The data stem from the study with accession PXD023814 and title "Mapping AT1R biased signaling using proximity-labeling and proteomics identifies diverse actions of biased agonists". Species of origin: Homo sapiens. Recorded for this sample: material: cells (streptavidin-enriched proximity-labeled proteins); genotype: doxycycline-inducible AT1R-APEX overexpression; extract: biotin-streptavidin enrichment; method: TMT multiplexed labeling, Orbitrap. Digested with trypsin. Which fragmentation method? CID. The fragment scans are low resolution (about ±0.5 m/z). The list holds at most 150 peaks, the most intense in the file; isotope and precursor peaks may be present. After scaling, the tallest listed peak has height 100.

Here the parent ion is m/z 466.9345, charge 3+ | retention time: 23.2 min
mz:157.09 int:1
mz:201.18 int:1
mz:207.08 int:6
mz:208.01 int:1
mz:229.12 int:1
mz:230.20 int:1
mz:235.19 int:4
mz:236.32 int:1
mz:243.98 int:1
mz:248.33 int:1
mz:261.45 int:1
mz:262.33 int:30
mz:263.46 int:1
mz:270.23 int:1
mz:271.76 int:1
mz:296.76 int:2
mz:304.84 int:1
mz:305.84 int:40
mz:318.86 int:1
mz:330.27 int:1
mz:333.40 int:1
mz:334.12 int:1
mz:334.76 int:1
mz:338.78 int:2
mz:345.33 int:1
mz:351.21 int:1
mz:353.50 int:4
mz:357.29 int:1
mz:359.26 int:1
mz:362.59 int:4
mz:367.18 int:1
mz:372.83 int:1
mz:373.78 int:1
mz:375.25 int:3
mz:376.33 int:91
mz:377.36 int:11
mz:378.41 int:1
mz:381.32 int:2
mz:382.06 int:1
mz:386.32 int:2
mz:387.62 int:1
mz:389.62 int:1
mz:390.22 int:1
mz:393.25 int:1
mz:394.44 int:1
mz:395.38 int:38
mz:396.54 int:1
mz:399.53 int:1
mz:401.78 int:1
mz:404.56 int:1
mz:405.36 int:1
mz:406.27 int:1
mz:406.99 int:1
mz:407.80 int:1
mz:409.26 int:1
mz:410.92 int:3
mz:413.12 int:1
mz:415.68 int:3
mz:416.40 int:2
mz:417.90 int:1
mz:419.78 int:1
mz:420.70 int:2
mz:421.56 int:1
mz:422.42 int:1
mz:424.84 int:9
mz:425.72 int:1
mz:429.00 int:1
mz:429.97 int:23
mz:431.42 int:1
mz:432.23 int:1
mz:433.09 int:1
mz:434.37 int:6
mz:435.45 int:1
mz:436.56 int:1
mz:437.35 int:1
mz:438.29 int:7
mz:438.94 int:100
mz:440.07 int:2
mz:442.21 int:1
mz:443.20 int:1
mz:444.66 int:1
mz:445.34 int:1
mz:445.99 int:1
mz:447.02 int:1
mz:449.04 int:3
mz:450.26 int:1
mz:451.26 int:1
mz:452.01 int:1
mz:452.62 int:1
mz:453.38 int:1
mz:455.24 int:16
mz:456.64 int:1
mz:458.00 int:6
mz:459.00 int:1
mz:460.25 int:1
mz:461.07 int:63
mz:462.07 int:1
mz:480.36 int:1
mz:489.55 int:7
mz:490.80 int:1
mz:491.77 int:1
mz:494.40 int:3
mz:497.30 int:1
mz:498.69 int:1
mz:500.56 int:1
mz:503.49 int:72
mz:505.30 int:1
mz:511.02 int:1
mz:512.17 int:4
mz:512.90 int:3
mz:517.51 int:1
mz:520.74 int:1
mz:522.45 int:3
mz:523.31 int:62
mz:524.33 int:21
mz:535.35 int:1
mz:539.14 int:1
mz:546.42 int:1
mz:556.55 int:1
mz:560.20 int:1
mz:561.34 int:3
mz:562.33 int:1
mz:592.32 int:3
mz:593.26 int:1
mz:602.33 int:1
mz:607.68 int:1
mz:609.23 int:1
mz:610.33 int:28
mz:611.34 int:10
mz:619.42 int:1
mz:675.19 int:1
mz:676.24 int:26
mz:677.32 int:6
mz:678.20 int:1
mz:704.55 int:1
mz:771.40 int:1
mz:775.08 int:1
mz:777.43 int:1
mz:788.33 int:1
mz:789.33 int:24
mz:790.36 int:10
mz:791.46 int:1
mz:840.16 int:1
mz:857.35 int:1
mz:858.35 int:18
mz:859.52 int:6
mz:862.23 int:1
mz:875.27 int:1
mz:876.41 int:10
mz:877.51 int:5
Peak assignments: 262.33 is y2^2, 305.84 is y3^2, 338.78 is b4^2, 376.33 is y1, 377.36 is y1 M+1, 395.38 is b5^2, 429.97 is b6-H2O^2, 438.94 is b6^2, 461.07 is p-H2O^3, 503.49 is b7-H2O^2, 512.17 is b7^2, 523.31 is y2, 524.33 is y2 M+1, 561.34 is b3, 562.33 is b3 M+1, 592.32 is y3-H2O, 593.26 is y3-H2O M+1, 610.33 is y3, 611.34 is y3 M+1, 676.24 is b4, 677.32 is b4 M+1, 789.33 is b5, 790.36 is b5 M+1, 858.35 is b6-H2O, 859.52 is b6-H2O M+1, 876.41 is b6, 877.51 is b6 M+1
Candidate: [TMT6plex]-TTEDLSFK[TMT6plex] (0.70) / [TMT6plex]-TETDLSFK[TMT6plex] (0.15)
Different peptides fit this precursor.
Precursor neutral mass: 1397.782 Da